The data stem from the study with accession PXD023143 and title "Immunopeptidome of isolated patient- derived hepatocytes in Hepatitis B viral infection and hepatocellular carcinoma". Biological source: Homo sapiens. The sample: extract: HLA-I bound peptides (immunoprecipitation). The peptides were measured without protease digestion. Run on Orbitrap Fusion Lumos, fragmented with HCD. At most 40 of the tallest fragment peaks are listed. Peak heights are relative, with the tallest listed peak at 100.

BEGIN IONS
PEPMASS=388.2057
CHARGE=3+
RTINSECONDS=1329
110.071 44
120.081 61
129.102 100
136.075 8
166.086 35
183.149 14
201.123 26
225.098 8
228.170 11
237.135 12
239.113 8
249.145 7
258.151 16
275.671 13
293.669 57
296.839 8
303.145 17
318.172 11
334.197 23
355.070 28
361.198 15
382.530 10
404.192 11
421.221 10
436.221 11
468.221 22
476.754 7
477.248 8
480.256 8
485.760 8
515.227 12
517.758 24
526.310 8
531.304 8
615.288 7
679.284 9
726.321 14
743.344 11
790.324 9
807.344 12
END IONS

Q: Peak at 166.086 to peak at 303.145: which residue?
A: It works out to 137.059, which fits histidine (H) (residue mass 137.059).

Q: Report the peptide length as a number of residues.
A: It contains 9 residues.

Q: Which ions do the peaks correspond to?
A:
ion	m/z
y1	166.086
y2	303.145
y3	404.192
y5	679.284
y6	807.344
y7 2+	468.221
y8 2+	517.758
b2	228.170
y4-NH3	515.227
y5-CH4SO	615.288
y6-CH4SO	743.344
y6-NH3	790.324
y7-CH4SO 2+	436.221
y8-CH4SO 2+	485.760
parent-NH3 3+	382.530
Imm-H	110.071
Imm-F	120.081

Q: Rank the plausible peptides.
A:
#1 KVKQM[Oxidation]QTHF: 0.99

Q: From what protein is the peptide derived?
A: Uveal autoantigen with coiled-coil domains and ankyrin repeats (UACA, Q9BZF9), residues 512 to 520.

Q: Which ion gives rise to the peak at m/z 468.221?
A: m/z 468.221 is y7 2+: the last 7 residues (KQMQTHF), charge 2+.